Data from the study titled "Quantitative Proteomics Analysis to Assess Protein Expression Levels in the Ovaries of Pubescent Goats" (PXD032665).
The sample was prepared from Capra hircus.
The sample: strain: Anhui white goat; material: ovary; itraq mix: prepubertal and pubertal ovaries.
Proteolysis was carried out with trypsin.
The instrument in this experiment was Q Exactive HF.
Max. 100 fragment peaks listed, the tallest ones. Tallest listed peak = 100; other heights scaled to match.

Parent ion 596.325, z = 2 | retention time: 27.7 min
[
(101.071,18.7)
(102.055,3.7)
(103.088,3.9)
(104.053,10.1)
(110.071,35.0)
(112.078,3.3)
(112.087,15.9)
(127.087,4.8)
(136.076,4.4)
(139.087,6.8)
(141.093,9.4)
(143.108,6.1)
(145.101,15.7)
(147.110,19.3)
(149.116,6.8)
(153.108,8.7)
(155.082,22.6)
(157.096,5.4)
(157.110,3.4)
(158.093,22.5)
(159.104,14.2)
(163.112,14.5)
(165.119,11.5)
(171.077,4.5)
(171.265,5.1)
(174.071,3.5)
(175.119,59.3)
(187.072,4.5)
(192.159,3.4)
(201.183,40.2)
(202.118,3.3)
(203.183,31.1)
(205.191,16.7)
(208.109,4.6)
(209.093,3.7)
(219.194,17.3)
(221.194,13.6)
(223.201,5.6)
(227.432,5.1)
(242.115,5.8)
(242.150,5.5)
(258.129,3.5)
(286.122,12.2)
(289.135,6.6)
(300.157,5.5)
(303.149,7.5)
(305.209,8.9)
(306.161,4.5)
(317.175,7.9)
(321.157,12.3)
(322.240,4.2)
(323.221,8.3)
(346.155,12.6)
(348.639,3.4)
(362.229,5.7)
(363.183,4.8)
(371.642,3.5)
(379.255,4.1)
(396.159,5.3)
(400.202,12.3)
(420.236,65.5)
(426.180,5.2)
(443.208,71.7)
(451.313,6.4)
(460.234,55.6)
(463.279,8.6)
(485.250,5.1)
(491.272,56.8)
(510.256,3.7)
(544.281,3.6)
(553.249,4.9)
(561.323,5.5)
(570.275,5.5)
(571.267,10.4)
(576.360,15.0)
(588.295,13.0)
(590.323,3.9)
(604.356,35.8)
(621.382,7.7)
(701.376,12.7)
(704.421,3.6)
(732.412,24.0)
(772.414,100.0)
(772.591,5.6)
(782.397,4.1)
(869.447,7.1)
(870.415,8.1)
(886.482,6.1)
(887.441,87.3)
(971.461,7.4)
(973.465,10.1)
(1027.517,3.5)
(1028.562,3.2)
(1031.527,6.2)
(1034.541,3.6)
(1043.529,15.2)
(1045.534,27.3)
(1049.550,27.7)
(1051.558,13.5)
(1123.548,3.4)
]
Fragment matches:
m/z 772.414: y7
m/z 443.208: y4-NH3
m/z 420.236: b1
m/z 175.119: y1
m/z 491.272: b2
m/z 460.234: y4
m/z 604.356: b3
m/z 732.412: b4
m/z 155.082: PG internal
m/z 158.093: y1-NH3
m/z 101.071: immonium Q
m/z 112.087: immonium R-NH3
m/z 576.360: a3
m/z 588.295: y5
m/z 701.376: y6
m/z 346.155: y3-NH3
m/z 286.122: PGM internal
m/z 571.267: y5-NH3
m/z 104.053: immonium M
m/z 463.279: a2
m/z 289.135: y2-NH3
m/z 886.482: b6
m/z 242.150: LQ internal
m/z 127.087: PG-CO internal
m/z 363.183: y3
m/z 306.161: y2
m/z 704.421: a4
Rank 1: (itraq8)-DALQPGMR (99%)
PTMs: an iTRAQ 8-plex tag on the N-terminus
Observed mass: 1190.635 Da
Residues the ladder does not order: none